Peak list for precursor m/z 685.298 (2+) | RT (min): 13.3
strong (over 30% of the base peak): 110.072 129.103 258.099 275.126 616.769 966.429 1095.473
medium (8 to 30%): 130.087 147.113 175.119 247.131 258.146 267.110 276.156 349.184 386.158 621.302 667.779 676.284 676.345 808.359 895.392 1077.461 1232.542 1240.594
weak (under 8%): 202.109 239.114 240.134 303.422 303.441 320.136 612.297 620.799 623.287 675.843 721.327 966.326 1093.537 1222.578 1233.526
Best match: HHEASSWADSSR
Conf.: 0.99
Mods: none
Share of listed intensity explained: 67%
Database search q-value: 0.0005
Source protein: Filaggrin (FLG, P20930)
Observed mass: 1368.581 Da
Termini: one end was not made by the enzyme
Annotation: 110.072 is immonium H, 175.119 is y1, 239.114 is int HE-CO, 247.131 is a2, 267.110 is int HE, 275.126 is b2, 349.184 is y3, 386.158 is b3-H2O, 616.769 is y11²⁺, 721.327 is y6, 808.359 is y7, 895.392 is y8, 966.429 is y9, 1077.461 is y10-H2O, 1095.473 is y10, 1232.542 is y11

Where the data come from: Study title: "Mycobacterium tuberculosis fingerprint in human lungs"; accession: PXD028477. The study covers Homo sapiens and Mycobacterium tuberculosis H37Rv. Proof-of-concept study testing whether pulmonary tuberculosis can be diagnosed from exhaled breath condensate (EBC) by detecting Mycobacterium tuberculosis lipids, lipoarabinomannan and proteins. Label-free proteomics compared individual EBCs from smear-positive adult TB patients and culture- or smear-positive children with healthy adults, healthy children and adults with bacterial pneumonia, and followed some children during anti-TB treatment. The sample: material: exhaled breath condensate; extract: total protein, trypsin digest. The proteins underwent trypsin digestion. Spectrometer: Q Exactive HF-X.